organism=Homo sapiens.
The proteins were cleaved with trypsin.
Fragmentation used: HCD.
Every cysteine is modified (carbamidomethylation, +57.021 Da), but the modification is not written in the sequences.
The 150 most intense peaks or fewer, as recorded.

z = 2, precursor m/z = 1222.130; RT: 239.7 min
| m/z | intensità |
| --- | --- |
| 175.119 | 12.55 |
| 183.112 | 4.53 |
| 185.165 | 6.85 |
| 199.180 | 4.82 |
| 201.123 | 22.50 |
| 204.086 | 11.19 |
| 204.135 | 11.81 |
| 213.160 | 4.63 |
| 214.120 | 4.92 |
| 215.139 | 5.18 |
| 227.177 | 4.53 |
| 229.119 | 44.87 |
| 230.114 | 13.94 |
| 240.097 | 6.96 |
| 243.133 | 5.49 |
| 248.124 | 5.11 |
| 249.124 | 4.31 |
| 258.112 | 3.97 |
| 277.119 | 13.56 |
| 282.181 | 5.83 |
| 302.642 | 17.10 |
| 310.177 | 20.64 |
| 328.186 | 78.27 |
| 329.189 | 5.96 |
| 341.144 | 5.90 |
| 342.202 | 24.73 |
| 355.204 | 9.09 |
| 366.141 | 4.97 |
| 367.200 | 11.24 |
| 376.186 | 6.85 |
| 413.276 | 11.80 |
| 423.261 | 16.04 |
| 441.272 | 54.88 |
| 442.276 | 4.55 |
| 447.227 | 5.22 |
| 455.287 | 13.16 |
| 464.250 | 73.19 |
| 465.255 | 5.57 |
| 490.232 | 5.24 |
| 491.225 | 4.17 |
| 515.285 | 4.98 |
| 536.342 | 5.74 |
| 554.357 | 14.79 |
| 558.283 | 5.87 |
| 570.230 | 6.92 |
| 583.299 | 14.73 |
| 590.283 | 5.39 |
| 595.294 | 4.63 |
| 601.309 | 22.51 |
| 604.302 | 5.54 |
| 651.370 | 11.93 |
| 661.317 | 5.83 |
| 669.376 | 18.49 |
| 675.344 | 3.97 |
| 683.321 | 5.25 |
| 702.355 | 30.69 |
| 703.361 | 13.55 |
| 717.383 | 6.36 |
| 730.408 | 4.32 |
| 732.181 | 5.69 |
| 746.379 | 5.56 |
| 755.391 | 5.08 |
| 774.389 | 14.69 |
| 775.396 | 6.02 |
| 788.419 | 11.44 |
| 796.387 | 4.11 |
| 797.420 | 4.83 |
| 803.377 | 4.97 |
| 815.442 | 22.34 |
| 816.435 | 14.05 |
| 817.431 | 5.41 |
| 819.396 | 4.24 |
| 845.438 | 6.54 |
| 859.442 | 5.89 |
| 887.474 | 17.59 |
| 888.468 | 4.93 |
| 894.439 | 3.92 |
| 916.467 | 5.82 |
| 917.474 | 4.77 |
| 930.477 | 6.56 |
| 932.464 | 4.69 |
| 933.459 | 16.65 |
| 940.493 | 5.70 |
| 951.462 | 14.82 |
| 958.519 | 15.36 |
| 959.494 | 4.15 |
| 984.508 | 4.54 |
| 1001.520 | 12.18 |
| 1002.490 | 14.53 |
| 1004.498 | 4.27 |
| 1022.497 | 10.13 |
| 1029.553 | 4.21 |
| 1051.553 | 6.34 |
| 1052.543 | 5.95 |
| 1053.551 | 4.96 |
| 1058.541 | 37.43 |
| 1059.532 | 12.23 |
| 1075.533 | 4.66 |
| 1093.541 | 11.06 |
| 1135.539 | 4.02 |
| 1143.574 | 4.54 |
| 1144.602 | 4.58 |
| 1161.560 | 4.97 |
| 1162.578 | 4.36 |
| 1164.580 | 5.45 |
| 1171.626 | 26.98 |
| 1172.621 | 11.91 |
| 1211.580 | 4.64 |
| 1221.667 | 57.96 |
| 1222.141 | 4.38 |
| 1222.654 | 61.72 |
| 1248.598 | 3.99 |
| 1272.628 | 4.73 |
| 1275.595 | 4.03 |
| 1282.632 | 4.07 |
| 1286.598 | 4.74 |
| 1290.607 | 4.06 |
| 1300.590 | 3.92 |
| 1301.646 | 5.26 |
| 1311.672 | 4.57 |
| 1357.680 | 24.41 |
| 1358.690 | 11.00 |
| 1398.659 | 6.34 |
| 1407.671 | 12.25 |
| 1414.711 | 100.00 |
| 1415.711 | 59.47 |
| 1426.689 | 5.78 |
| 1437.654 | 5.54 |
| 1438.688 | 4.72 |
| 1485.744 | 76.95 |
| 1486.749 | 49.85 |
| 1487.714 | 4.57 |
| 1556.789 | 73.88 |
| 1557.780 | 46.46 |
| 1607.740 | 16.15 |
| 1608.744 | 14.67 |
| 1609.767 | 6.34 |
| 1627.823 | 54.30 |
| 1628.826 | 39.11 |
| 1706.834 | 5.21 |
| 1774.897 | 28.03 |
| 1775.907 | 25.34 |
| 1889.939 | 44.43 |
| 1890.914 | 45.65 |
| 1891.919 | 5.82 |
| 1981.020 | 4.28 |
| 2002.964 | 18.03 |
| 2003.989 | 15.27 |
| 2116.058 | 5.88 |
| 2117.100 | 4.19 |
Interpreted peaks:
204.135,y2
367.200,y3
464.250,y4
601.309,y5
702.355,y6
815.442,y7
1001.520,y8
1058.541,y9
1171.626,y10
1357.680,y12
1414.711,y13
1485.744,y14
1556.789,y15
1627.823,y16
1774.897,y17
1889.939,y18
2116.058,y20
229.119,b2
328.186,b3
441.272,b4
554.357,b5
669.376,b6
816.435,b7
887.474,b8
958.519,b9
1029.553,b10
1272.628,b13
447.227,y4-NH3
797.420,y7-H2O
984.508,y8-NH3
310.177,b3-H2O
423.261,b4-H2O
536.342,b5-H2O
651.370,b6-H2O
201.123,a2
413.276,a4
1222.141,precursor++
185.165,internal VL-CO
199.180,internal LL-CO
213.160,internal VL
214.120,internal AAA
215.139,internal LT
227.177,internal LL
243.133,internal EL
342.202,internal LLD
376.186,internal LDF
329.189,b3 iso1
442.276,b4 iso1
465.255,y4 iso1
703.361,y6 iso1
817.431,b7 iso1
1172.621,y10 iso1
1358.690,y12 iso1
1415.711,y13 iso1
1486.749,y14 iso1
1557.780,y15 iso1
1628.826,y16 iso1
1775.907,y17 iso1
Assignment: EVVLLDFAAAGGELGWLTHPYGK, firm
Mods: none | Molecular formula: C115H171N27O32 | Theoretical neutral mass: 2442.2583 Da | Protein match: Ephrin type-A receptor 2 (EPHA2, P29317) | Residues: 28-50